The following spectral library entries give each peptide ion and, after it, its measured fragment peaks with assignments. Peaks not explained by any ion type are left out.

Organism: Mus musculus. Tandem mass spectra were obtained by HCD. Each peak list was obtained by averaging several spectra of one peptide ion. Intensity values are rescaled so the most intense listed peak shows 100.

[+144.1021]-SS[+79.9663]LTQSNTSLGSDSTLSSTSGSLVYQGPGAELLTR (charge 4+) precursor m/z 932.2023
[
101.071; 6% [Imm-Q]
136.076; 37% [Imm-Y]
145.109; 7% [tag ion]
155.081; 8% [int(GP)]
171.112; 4% [int(LG)]
173.128; 7% [int(SL-CO)]
175.119; 19% [y1]
201.123; 11% [int(SL)]
212.103; 5% [int(GPG)]
215.138; 5% [int(LT)]
240.134; 4% [int(SLG-H2O)]
258.108; 5% [int(GAE)]
258.144; 6% [int(SLG)]
276.166; 12% [y2]
292.130; 12% [int(YQ)]
301.163; 7% [b2-H3PO4]
349.151; 4% [int(YQG)]
355.160; 5% [int(PGAE)]
373.171; 6% [int(LGSD)]
389.251; 8% [y3]
414.247; 26% [b3-H3PO4]
428.749; 13% [y8++]
502.334; 17% [y4]
595.260; 21% [b4-H2O]
613.278; 12% [b4]
631.379; 12% [y5]
643.353; 5% [b5-H3PO4]
702.417; 7% [y6]
723.317; 16% [b5-H2O]
741.328; 14% [b5]
742.340; 5% [b5 iso1]
759.444; 12% [y7]
760.435; 5% [y7 iso1]
810.350; 15% [b6-H2O]
828.363; 8% [b6]
844.421; 5% [b7-H3PO4]
856.489; 54% [y8]
913.510; 100% [y9]
924.382; 7% [b7-H2O]
942.399; 7% [b7]
1024.550; 14% [y10-NH3]
1025.447; 8% [b8-H2O]
1041.569; 36% [y10]
1112.472; 12% [b9-H2O]
1204.632; 58% [y11]
1225.553; 14% [b10-H2O]
1303.708; 18% [y12]
1416.776; 5% [y13]
1560.830; 4% [y15]
]
Confidence: probable
Alternative assignments: [+144.1021]-S[+79.9663]SLTQSNTSLGSDSTLSSTSGSLVYQGPGAELLTR - unlikely

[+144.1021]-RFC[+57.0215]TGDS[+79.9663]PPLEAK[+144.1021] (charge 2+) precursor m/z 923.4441
[
145.109; 14% [tag ion]
291.216; 34% [y1]
362.253; 41% [y2]
437.240; 1% [int(PPLE)]
473.286; 6% [y3-H2O]
491.294; 10% [y3]
508.277; 3% [int(PPLEA)]
524.245; 5% [b8-H3PO4++]
572.773; 1% [b9-H3PO4++]
604.377; 4% [y4]
608.312; 1% [b3]
691.345; 2% [b4-H2O]
692.338; 1% [b4-NH3]
701.434; 12% [y5]
749.356; 3% [b5-NH3]
766.378; 4% [b5]
780.472; 4% [y6-H2O]
798.485; 65% [y6]
863.391; 5% [b6-H2O]
867.507; 10% [y7-H3PO4]
874.457; 100% [prec-H3PO4++]
881.408; 35% [b6]
914.438; 2% [prec-H2O++]
948.455; 1% [y7-NH3]
950.429; 60% [b7-H3PO4]
965.494; 2% [y7]
1047.481; 2% [b8-H3PO4]
1257.623; 1% [b10-H3PO4]
1386.669; 7% [b11-H3PO4]
1447.697; 1% [y12-H3PO4]
]
Confidence: confident

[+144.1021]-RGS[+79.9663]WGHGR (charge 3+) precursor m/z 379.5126
[
110.072; 24% [Imm-H]
112.087; 4% [Imm-R-NH3]
151.108; 4% [b1++]
158.092; 2% [y1-NH3]
159.092; 5% [Imm-W]
167.093; 2% [int(GH-CO)]
175.119; 9% [y1]
179.620; 5% [b2++]
185.104; 22% [y3++]
195.088; 6% [int(GH)]
213.614; 6% [y4++]
214.131; 14% [b3-H3PO4++]
232.140; 21% [y2]
298.141; 2% [y5-NH3++]
330.237; 1% [a2]
335.681; 3% [b5-H3PO4++]
346.854; 100% [prec-H3PO4+++]
369.199; 16% [y3]
404.210; 1% [b6-H3PO4++]
426.220; 21% [y4]
427.254; 4% [b3-H3PO4]
432.721; 2% [b7-H3PO4++]
612.299; 4% [y5]
670.355; 6% [b5-H3PO4]
681.322; 2% [y6-H3PO4]
]
Confidence: confident